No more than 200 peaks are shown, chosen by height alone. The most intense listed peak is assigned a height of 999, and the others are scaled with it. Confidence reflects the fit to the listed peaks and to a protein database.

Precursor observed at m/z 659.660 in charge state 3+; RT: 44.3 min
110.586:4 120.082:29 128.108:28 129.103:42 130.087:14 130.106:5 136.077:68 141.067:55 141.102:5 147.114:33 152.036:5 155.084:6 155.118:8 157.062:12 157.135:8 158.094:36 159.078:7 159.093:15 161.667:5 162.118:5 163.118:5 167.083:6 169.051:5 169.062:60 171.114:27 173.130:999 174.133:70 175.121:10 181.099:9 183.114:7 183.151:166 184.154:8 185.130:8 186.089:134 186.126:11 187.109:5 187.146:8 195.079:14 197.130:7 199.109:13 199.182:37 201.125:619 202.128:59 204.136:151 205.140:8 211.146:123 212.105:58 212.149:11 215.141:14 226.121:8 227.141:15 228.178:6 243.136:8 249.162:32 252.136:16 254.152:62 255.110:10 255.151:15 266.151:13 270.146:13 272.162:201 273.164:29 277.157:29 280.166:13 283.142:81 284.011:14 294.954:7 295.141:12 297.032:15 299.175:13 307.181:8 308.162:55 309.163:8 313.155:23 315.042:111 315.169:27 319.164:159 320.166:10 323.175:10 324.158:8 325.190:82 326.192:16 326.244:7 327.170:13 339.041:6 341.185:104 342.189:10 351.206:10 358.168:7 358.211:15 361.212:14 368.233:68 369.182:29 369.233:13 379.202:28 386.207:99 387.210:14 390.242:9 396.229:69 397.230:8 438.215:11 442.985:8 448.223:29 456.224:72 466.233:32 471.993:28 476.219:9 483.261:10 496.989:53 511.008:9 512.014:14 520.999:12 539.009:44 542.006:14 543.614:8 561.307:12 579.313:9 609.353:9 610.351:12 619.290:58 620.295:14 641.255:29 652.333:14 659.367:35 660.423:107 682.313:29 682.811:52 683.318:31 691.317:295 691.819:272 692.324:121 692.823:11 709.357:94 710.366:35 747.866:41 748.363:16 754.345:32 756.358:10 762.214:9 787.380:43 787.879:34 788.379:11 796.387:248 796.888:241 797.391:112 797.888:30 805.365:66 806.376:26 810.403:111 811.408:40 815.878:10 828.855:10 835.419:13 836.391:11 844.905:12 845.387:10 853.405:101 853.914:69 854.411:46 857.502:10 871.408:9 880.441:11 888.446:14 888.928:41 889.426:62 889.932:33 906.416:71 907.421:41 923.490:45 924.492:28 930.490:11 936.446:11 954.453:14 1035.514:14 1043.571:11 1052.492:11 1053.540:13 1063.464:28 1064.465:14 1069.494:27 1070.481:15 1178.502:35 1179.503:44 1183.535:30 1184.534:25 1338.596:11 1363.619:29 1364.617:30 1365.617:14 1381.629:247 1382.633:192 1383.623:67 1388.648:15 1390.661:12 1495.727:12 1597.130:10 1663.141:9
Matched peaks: 173.130 = a2, 201.125 = b2, 691.317 = y11^2+, 691.819 = y11^2+ isotope, 796.387 = y13^2+, 1381.629 = y11, 796.888 = y13^2+ isotope, 272.162 = b3, 1382.633 = y11 isotope, 183.151 = PL-CO internal, 319.164 = y3, 204.136 = y2, 186.089 = AN internal, 211.146 = PL internal, 692.324 = y11^2+ 2nd isotope, 797.391 = y13^2+ 2nd isotope, 853.405 = y14^2+, 386.207 = b4, 325.190 = NPL internal, 283.142 = ANP internal, 456.224 = y4, 906.416 = y7, 174.133 = a2 isotope, 853.914 = y14^2+ isotope, 396.229 = LANP internal, 136.077 = Imm-Y, 805.365 = y6, 889.426 = y15^2+ isotope, 254.152 = b3-H2O, 202.128 = b2 isotope, 212.105 = NP internal, 619.290 = y5, 682.811 = y11-NH3^2+, 854.411 = y14^2+ 2nd isotope, 787.380 = y13-H2O^2+, 129.103 = y1-H2O, 888.928 = y15^2+, 747.866 = y12^2+, 907.421 = y7 isotope, 158.094 = AN-CO internal, 787.879 = y13-H2O^2+ isotope, 147.114 = y1, 889.932 = y15^2+ 2nd isotope, 466.233 = b5-NH3, 683.318 = y11-NH3^2+ isotope, 1364.617 = y11-H2O isotope, 797.888 = y13^2+ 3rd isotope, 1183.535 = y9, 273.164 = b3 isotope, 369.182 = b4-NH3, 1363.619 = y11-H2O, 682.313 = y11-H2O^2+, 171.114 = PT-CO internal, 806.376 = y6 isotope, 1184.534 = y9 isotope, 313.155 = PTN internal, 748.363 = y12^2+ isotope, 326.192 = NPL internal isotope, 358.211 = a4, 159.093 = Imm-W, 387.210 = b4 isotope, 130.087 = y1-NH3, 1365.617 = y11-H2O 2nd isotope, 620.295 = y5 isotope, 1053.540 = b10-H2O, 299.175 = LAN internal, 199.109 = PT internal, 295.141 = PTN-H2O internal, 438.215 = y4-H2O, 692.823 = y11^2+ 3rd isotope, 788.379 = y13-H2O^2+ 2nd isotope, 212.149 = PL internal isotope, 186.126 = y2-H2O, 320.166 = y3 isotope, 483.261 = b5, 476.219 = PTNY internal, 181.099 = PT-H2O internal, 579.313 = b6-NH3, 185.130 = LA internal, 397.230 = LANP internal isotope, 157.135 = LA-CO internal, 184.154 = PL-CO internal isotope, 205.140 = y2 isotope, 183.114 = b2-H2O, 187.109 = y2-NH3, 130.106 = y1-H2O isotope
Top candidate: SLANPLPTNYTWYHN[Deamidated]GK
Reliability: firm
Runners-up: -
Modifications: deamidation on N15
Share of listed intensity explained: 73%
Source protein: B-cell receptor CD22 (CD22, P20273)
Taxon: Homo sapiens

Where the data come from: Sample organism: Homo sapiens. Spectra were acquired by HCD fragmentation.